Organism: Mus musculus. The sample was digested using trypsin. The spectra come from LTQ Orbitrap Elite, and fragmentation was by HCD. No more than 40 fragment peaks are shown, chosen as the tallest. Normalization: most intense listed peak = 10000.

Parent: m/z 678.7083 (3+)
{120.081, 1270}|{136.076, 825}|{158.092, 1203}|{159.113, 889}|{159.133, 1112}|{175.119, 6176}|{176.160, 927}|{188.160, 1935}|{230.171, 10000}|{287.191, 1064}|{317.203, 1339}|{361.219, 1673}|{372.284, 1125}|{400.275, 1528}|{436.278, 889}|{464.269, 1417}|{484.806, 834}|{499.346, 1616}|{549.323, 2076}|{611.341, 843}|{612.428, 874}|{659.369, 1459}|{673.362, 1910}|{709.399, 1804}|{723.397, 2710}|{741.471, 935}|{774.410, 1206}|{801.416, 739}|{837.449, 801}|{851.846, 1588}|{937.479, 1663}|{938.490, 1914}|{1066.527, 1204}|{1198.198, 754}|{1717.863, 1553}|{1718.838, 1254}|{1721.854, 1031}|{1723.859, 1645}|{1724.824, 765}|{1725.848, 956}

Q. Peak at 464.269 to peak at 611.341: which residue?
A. Difference 147.072, in line with phenylalanine (F) (residue mass 147.068).

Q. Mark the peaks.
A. 175.119 y1 +R, 361.219 y3 +SV, 774.410 y7, 937.479 y8 +Y, 1066.527 y9 +E, 317.203 b1 +(tmt)-S, 464.269 b2 +F, 611.341 b3 +F, 484.806 b4(2+) +K(tmt), 549.323 b5(2+) +E, 659.369 b7(2+) +YG, 723.397 b8(2+) +Q, 837.449 b10(2+) +VE, 158.092 y1-NH3, 436.278 a2, 120.081 F immonium, 136.076 Y immonium, 230.171 cleaved tag, 938.490 y8 M+1

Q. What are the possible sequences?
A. (tmt)-SFFK(tmt)EYGQVESVR, very high

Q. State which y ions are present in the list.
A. y1, y3, y7, y8 and y9.

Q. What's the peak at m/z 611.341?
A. Ion: b3. m/z: 611.341. Corresponds to the first 3 residues (SFF), charge 1+.

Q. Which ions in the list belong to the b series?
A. b1, b2, b3, b4, b5, b7, b8 and b10.

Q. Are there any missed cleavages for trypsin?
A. 1 (after K4).